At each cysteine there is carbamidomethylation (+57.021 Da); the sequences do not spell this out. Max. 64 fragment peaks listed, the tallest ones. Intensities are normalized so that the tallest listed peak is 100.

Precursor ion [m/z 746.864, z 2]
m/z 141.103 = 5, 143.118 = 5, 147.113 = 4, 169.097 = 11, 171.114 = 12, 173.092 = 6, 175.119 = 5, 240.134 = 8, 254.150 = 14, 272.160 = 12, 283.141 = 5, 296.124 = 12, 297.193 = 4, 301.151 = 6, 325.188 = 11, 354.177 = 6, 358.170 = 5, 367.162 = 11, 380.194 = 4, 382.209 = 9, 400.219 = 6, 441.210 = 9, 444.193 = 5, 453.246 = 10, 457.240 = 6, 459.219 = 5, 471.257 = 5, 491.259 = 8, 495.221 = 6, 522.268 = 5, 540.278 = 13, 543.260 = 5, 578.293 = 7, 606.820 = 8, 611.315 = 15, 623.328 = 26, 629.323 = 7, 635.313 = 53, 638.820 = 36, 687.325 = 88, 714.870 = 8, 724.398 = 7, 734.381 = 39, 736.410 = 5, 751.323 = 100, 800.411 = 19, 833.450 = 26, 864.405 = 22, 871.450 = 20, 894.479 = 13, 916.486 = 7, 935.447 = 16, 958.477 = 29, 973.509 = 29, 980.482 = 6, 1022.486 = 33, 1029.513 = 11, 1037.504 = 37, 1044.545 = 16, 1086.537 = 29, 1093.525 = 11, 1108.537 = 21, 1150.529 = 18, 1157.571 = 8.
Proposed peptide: VATAGASAIPM[Oxidation]GM[Oxidation]GAR (prob. 99%)
Molecular formula: C60H105N19O21S2; Calculated mass: 1491.7174 Da; Bonds covered: 9 of 15; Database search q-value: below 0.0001; From protein: Uncharacterized protein (SMACR_07382, A0A8S8ZNN9); Taxon: Sordaria macrospora; Observed mass: 1491.713 Da; Residues the ladder does not order: V1-A2, P10-A15
Interpreted peaks:
m/z 141.103 = 5 <n/a>, 143.118 = 5 <a2>, 147.113 = 4 <n/a>, 169.097 = 11 <n/a>, 171.114 = 12 <b2>, 173.092 = 6 <n/a>, 175.119 = 5 <y1>, 240.134 = 8 <n/a>, 254.150 = 14 <b3-H2O>, 272.160 = 12 <b3>, 283.141 = 5 <n/a>, 296.124 = 12 <n/a>, 297.193 = 4 <n/a>, 301.151 = 6 <int. ATAG>, 325.188 = 11 <b4-H2O>, 354.177 = 6 <n/a>, 358.170 = 5 <n/a>, 367.162 = 11 <n/a>, 380.194 = 4 <n/a>, 382.209 = 9 <b5-H2O>, 400.219 = 6 <b5>, 441.210 = 9 <n/a>, 444.193 = 5 <n/a>, 453.246 = 10 <b6-H2O>, 457.240 = 6 <n/a>, 459.219 = 5 <n/a>, 471.257 = 5 <b6>, 491.259 = 8 <n/a>, 495.221 = 6 <n/a>, 522.268 = 5 <n/a>, 540.278 = 13 <b7-H2O>, 543.260 = 5 <n/a>, 578.293 = 7 <n/a>, 606.820 = 8 <n/a>, 611.315 = 15 <b8-H2O>, 623.328 = 26 <n/a>, 629.323 = 7 <b8>, 635.313 = 53 <n/a>, 638.820 = 36 <n/a>, 687.325 = 88 <y7-CH4SO>, 714.870 = 8 <precursor-CH4SO++>, 724.398 = 7 <b9-H2O>, 734.381 = 39 <n/a>, 736.410 = 5 <n/a>, 751.323 = 100 <y7>, 800.411 = 19 <y8-CH4SO>, 833.450 = 26 <n/a>, 864.405 = 22 <y8>, 871.450 = 20 <y9-CH4SO>, 894.479 = 13 <n/a>, 916.486 = 7 <n/a>, 935.447 = 16 <y9>, 958.477 = 29 <y10-CH4SO>, 973.509 = 29 <n/a>, 980.482 = 6 <n/a>, 1022.486 = 33 <y10>, 1029.513 = 11 <y11-CH4SO>, 1037.504 = 37 <n/a>, 1044.545 = 16 <n/a>, 1086.537 = 29 <y12-CH4SO>, 1093.525 = 11 <y11>, 1108.537 = 21 <n/a>, 1150.529 = 18 <y12>, 1157.571 = 8 <y13-CH4SO>.
Probable second peptide in the scan: ESPAAGM[Oxidation]VVGSGGTTR, 2+, precursor 746.86. Ions: y5 491.259, y6 578.293, y7 635.313, y8 734.381, y9 833.450, y10 980.482, y11 1037.504, y12 1108.537

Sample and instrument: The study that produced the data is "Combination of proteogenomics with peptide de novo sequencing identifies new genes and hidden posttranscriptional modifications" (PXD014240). Sample species: Sordaria macrospora. Digestion: trypsin.